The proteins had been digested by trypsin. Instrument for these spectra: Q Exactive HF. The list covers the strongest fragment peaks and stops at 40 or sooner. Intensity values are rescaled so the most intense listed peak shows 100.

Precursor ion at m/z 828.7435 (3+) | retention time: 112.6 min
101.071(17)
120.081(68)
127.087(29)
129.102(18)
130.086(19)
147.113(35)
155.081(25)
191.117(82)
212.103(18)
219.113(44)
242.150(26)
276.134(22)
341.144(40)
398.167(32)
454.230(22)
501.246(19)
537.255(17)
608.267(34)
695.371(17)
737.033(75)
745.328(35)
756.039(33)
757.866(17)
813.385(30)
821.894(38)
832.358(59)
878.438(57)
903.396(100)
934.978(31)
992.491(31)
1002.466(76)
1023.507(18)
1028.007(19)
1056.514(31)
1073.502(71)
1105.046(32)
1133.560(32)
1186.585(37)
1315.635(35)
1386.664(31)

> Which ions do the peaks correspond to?
101.071 Imm-Q, 120.081 Imm-F, 127.087 int. GP-CO, 129.102 y1-H2O, 130.086 y1-NH3, 147.113 y1, 155.081 int. GP, 191.117 a2, 212.103 int. GPG, 219.113 b2, 242.150 int. LQ, 276.134 b3, 341.144 int. PGAD, 454.230 int. PGADI, 501.246 b6, 537.255 y10²⁺, 608.267 y5, 737.033 y21³⁺, 745.328 y6, 756.039 y22³⁺, 757.866 y14²⁺, 813.385 y15-NH3²⁺, 821.894 y15²⁺, 832.358 y7, 878.438 y16²⁺, 903.396 y8, 934.978 y17²⁺, 992.491 y18²⁺, 1002.466 y9, 1028.007 y19²⁺, 1056.514 y20²⁺, 1073.502 y10, 1105.046 y21²⁺, 1133.560 y22²⁺, 1186.585 y11, 1315.635 y12, 1386.664 y13

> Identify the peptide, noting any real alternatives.
1) AFGPGADILQQAELAVASHSDC(+57.02)VK	0.99